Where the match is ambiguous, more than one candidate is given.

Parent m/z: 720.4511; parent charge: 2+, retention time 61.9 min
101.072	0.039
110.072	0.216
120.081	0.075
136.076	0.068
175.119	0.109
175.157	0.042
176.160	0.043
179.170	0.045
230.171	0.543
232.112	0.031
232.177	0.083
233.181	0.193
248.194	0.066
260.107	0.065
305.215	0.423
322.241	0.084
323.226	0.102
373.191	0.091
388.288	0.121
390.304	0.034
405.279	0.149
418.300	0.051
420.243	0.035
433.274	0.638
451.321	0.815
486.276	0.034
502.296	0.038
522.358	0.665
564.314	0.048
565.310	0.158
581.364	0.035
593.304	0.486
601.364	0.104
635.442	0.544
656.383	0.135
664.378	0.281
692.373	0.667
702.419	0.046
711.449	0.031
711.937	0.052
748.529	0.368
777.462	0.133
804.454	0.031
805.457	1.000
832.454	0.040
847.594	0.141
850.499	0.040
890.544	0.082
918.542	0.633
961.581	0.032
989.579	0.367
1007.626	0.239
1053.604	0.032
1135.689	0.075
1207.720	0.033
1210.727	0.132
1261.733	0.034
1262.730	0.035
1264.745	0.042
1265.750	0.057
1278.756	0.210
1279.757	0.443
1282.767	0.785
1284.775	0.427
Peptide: (+304.21)-QC(+57.02)VLLAK(+304.21)
Estimated confidence: 99%
Runners-up: none
Calculated monoisotopic mass: 1438.8827 Da | Error: +3.4 ppm | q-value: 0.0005 | Source protein: Tetratricopeptide repeat protein 28 (TTC28, Q96AY4)
Assigned peaks: 101.072 (Imm-Q); 232.112 (C(+57.02)V-28 internal); 260.107 (C(+57.02)V internal); 305.215 (whole tag); 373.191 (C(+57.02)VL internal); 405.279 (a1); 433.274 (b1); 451.321 (y1); 486.276 (C(+57.02)VLL internal); 522.358 (y2); 565.310 (a2); 593.304 (b2); 635.442 (y3); 664.378 (a3); 692.373 (b3); 711.449 (precursor-18^2+); 711.937 (precursor-17^2+); 748.529 (y4); 777.462 (a4); 805.457 (b4); 847.594 (y5); 890.544 (a5); 918.542 (b5); 961.581 (a6); 989.579 (b6); 1007.626 (y6)

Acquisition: Recorded for this sample: organism: Homo sapiens; influenza A virus; strain: A549; material: cells; fraction: F13. Protease: trypsin. The technique used to fragment the peptides was HCD.